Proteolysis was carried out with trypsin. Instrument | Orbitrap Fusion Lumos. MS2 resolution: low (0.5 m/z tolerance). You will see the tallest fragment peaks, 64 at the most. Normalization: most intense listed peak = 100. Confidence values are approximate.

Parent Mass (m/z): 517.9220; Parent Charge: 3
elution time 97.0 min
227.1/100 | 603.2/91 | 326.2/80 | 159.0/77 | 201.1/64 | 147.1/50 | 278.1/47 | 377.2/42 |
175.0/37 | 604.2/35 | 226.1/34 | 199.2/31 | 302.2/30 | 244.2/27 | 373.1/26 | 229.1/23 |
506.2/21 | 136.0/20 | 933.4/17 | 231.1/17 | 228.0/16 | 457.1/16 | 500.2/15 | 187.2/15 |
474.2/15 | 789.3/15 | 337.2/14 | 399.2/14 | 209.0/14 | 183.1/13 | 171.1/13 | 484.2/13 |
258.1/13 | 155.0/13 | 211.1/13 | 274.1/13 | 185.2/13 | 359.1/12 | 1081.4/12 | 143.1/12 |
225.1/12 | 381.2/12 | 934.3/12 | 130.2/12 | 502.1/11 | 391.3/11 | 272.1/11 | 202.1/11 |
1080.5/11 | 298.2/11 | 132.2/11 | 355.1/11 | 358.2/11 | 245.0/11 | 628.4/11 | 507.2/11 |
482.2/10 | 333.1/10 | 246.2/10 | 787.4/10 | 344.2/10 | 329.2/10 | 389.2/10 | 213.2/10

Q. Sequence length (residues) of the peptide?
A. The peptide has 13 residues.

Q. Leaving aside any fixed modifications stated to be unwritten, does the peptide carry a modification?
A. No, none to report.

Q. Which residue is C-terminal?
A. Lysine (K).

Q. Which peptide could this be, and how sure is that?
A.
* VEDKFGSWPEVMK | 99%

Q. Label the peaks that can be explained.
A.
147.1,y1
159.0,imm. W
201.1,a2
211.1,b2-H2O
229.1,b2
278.1,y2
302.2,y5++
326.2,b3-H2O
344.2,b3
359.1,y3-H2O
373.1,b7-H2O++
377.2,y3
506.2,y4
603.2,y5
604.2,y5 isotope
789.3,y6
933.4,y8
934.3,y8 isotope
1080.5,y9

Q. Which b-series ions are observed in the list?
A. b2 and b3.

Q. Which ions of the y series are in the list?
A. y1, y2, y3, y4, y5, y6, y8 and y9.

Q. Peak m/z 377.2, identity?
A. The ion at m/z 377.2 is y3, corresponding to the last 3 residues (VMK), charge 1+.